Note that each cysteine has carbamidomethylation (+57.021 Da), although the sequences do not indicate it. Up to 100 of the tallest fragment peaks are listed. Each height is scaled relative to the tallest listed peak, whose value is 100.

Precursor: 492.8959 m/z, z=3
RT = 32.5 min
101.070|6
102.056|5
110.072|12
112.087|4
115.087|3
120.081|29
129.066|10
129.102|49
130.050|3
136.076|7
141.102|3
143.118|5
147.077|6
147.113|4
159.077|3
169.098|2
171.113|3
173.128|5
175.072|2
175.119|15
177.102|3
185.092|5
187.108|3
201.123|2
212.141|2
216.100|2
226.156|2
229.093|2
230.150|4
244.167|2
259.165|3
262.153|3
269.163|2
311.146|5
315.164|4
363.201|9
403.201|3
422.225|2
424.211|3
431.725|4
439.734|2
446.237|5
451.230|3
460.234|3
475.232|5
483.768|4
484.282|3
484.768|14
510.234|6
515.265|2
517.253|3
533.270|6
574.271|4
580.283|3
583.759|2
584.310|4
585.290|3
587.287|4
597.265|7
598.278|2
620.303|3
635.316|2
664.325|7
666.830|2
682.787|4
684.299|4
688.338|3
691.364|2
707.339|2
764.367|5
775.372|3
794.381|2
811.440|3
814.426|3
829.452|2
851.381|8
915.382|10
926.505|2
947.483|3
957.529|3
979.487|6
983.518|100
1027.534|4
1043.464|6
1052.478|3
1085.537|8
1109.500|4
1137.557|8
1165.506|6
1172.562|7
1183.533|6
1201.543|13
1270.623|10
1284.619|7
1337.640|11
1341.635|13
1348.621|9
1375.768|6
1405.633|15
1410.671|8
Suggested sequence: AGFGTKGSSSSM(+15.99)TSR (prob. 0.99)
Modified residues: oxidation on M12
Formula: C58H97N19O24S
Explained intensity: 33%
Source protein: Desmin (Des, P31001)
Residues: 38-52
Measured neutral mass: 1475.666 Da
Explained peaks:
101.07,a2
112.09,immonium R-NH3
120.08,immonium F
129.07,b2
175.12,y1
262.15,y2
363.20,y3
446.24,y4-CH4SO
510.23,y4
533.27,y5-CH4SO
597.27,y5
620.30,y6-CH4SO
684.30,y6
688.34,b8-H2O
775.37,b9-H2O
851.38,y9-CH4SO
915.38,y9
979.49,y10-CH4SO
1043.46,y10
1137.56,y12-CH4SO
1183.53,y12-H2O
1201.54,y12
1284.62,y13-CH4SO
1341.64,y14-CH4SO
1348.62,y13
1405.63,y14

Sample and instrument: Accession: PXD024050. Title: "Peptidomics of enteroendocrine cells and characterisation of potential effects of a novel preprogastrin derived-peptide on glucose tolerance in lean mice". Organism: Mus musculus. The experiment did not involve protease digestion of the sample. The peptides were measured on Q Exactive.